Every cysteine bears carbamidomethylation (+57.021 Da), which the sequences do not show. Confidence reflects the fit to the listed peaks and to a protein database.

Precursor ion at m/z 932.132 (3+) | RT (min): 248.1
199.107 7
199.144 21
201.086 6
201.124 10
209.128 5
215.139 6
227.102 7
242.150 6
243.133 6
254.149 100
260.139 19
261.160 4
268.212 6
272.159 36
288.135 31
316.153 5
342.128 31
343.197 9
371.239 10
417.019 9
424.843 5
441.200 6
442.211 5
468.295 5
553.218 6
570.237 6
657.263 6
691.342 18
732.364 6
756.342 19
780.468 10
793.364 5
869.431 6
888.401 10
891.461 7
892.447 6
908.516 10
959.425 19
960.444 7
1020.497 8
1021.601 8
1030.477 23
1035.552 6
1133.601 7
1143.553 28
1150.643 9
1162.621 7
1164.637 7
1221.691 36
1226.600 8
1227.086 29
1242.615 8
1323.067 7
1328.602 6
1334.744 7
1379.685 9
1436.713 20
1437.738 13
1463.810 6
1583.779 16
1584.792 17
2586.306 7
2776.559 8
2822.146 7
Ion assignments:
* 371.239 = y3 +PVR
* 888.401 = y8
* 959.425 = y9 +A
* 1030.477 = y10 +A
* 1143.553 = y11 +L
* 1242.615 = y12 +V
* 1379.685 = y13 +H
* 1436.713 = y14 +G
* 1583.779 = y15 +F
* 1226.600 = y23^2
* 272.159 = b3 +ATV
* 343.197 = b4 +A
* 254.149 = b3-18
* 342.128 = int. PED
* 441.200 = int. PEDV
* 1584.792 = y15+i
Top candidate: ATVAPEDVSEVIFGHVLAAGCGQN(deam)PVR (50%); ATVAPEDVSEVIFGHVLAAGCGQ(deam)NPVR (40%)
Localization is not certain.
Taxon: Homo sapiens

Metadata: Sampled organism(s): Homo sapiens. The sample: material: eutopic endometrial stromal cells; clinical group: control (no endometriosis); method: SILAC spike-in standard, Q Exactive LC-MS/MS. Peptides were produced with trypsin as the protease. Note that fragmentation was by HCD.